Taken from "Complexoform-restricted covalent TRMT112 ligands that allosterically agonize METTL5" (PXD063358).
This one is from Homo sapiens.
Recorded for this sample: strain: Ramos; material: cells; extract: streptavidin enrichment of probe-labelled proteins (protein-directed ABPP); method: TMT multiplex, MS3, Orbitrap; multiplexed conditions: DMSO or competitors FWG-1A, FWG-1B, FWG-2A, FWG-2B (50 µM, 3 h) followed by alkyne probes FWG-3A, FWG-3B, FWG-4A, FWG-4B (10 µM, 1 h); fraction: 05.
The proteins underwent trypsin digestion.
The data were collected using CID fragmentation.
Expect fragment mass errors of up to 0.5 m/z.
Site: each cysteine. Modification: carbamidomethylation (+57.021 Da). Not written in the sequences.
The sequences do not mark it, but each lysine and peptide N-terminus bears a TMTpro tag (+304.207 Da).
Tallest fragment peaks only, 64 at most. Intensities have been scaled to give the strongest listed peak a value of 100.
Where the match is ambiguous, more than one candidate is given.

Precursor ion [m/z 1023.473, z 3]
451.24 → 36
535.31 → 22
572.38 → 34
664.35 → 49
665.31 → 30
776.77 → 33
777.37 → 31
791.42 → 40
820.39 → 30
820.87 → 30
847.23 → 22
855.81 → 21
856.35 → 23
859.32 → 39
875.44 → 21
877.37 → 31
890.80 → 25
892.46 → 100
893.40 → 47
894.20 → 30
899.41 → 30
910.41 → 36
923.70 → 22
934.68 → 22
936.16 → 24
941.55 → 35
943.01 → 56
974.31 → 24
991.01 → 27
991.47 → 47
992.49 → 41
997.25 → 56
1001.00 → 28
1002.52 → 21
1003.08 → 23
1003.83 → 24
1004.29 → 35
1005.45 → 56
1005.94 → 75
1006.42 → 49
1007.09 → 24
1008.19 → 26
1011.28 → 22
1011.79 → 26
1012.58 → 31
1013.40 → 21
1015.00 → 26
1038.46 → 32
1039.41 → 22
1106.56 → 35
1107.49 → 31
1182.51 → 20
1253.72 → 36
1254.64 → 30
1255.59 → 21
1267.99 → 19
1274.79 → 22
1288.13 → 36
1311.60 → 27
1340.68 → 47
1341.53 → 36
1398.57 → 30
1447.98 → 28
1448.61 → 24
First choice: CEQSTQGSEGTTSASFDVDIENFVR (0.99)
Modified residues: only the fixed ones; Elemental formula: C121[13C]7H199N33[15N]2O50S; Calculated monoisotopic mass: 3067.4001 Da; Bond coverage: 14 of 24; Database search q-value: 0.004; Taxon: Homo sapiens; Residues the ladder does not order: C1-T5, G7-S8, G10-A14, N22-F23
Marked peaks: 535.31 (y4) | 664.35 (y5) | 777.37 (y6) | 791.42 (b4-H2O or y14-H2O 2+) | 820.39 (b13-H2O 2+) | 875.44 (y7-NH3) | 892.46 (y7) | 893.40 (y7 13C) | 899.41 (b15-H2O 2+) | 910.41 (b5) | 991.47 (y8) | 1038.46 (b6) | 1106.56 (y9) | 1107.49 (y9 13C) | 1182.51 (b8) | 1253.72 (y10) | 1254.64 (y10 13C) | 1267.99 (b21 2+) | 1311.60 (b9) | 1340.68 (y11) | 1341.53 (y11 13C) | 1398.57 (b23 2+) | 1447.98 (b24 2+)